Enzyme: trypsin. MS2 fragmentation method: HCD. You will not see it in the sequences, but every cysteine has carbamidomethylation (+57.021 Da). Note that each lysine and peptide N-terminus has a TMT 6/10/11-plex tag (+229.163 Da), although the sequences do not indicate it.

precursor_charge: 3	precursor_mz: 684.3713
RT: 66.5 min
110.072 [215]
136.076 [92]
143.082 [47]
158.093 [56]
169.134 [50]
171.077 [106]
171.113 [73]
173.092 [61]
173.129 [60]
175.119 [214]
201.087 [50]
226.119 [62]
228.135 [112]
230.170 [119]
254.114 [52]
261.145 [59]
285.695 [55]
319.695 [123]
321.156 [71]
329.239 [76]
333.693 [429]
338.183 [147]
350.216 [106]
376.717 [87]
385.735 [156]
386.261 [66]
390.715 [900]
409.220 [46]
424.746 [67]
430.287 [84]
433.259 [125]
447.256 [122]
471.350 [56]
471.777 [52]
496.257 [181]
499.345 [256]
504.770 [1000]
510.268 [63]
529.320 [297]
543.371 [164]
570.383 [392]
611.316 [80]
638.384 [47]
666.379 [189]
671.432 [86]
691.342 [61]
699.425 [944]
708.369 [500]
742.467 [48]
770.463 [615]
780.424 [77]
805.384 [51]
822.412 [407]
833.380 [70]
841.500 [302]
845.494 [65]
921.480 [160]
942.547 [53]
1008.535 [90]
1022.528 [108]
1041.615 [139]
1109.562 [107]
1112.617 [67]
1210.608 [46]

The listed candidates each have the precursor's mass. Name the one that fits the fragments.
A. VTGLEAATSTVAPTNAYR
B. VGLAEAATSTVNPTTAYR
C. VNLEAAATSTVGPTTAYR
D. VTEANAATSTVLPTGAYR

Answer: B
Ion matches (b and y): 5 for A, 19 for B, 7 for C and 5 for D.

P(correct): 0.99
Fragment ions:
699.43 → b5+
770.46 → b6+
708.37 → y6+
822.41 → y7+
570.38 → b4+
841.50 → b7+
499.35 → b3+
175.12 → y1+
921.48 → y8+
338.18 → y2+
230.17 → intact tag
1022.53 → y9+
1109.56 → y10+
136.08 → immonium Y
671.43 → a5+
611.32 → y5+
329.24 → b1+
171.11 → int GL
321.16 → y2-NH3+
1112.62 → b10-H2O+
386.26 → b2+
510.27 → y4+
173.09 → int AT
691.34 → y6-NH3+
471.35 → a3+
158.09 → y1-NH3+
942.55 → b8+
805.38 → y7-NH3+
201.09 → int AE
742.47 → a6+
143.08 → int AA
409.22 → y3+
1210.61 → y11+